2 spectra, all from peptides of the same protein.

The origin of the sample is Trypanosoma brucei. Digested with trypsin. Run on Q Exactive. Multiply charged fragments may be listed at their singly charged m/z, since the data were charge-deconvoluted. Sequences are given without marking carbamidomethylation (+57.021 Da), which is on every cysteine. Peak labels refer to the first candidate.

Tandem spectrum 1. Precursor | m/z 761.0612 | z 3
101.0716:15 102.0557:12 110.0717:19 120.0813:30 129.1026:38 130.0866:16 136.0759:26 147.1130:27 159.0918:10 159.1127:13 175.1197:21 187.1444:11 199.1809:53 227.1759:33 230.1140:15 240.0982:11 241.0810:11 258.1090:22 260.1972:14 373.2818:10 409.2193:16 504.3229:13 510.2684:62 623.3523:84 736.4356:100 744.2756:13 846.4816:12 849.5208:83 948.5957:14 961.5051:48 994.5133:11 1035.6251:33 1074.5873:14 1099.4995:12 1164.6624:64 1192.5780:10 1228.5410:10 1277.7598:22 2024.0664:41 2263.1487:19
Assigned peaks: 101.0716 [a1]; 102.0557 [imm(E)]; 136.0759 [imm(Y)]; 175.1197 [y1]; 199.1809 [LL-CO internal]; 227.1759 [LL internal]; 230.1140 [a2]; 240.0982 [b2-H2O]; 241.0810 [b2-NH3]; 258.1090 [b2]; 409.2193 [y3]; 510.2684 [y4]; 623.3523 [y5]; 736.4356 [y6]; 744.2756 [b7-H2O]; 849.5208 [y7]; 948.5957 [y8]; 1035.6251 [y9]; 1099.4995 [b10-H2O]; 1164.6624 [y10]; 1228.5410 [b11-H2O]; 1277.7598 [y11]; 2024.0664 [y18]
Candidate: QESTSNDNKIESVLLLTYAR (0.99)

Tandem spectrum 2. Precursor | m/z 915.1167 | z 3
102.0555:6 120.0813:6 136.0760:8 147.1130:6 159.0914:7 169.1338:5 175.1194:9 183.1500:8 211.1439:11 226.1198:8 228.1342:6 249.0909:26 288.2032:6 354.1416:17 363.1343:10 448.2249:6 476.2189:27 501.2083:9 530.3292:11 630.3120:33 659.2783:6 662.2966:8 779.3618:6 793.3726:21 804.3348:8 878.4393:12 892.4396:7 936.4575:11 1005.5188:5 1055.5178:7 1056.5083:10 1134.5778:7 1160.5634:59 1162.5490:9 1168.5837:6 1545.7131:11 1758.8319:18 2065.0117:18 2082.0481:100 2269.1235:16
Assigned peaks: 102.0555 [imm(E)]; 120.0813 [imm(F)]; 159.0914 [imm(W)]; 175.1194 [y1]; 183.1500 [PL-CO internal]; 211.1439 [PL internal]; 228.1342 [NL internal]; 249.0909 [b2]; 288.2032 [y2]; 363.1343 [b3]; 448.2249 [a4]; 476.2189 [b4]; 530.3292 [y4]; 662.2966 [b5]; 936.4575 [y15++]; 1134.5778 [y18++]; 1545.7131 [y12]; 1758.8319 [y14]; 2065.0117 [y17-NH3]; 2082.0481 [y17]
Candidate: M[Oxidation]TNLWPLINVCDQHNFVDELIR (0.99)

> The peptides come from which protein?
Clathrin heavy chain (Tb10.70.0830, Q38B01).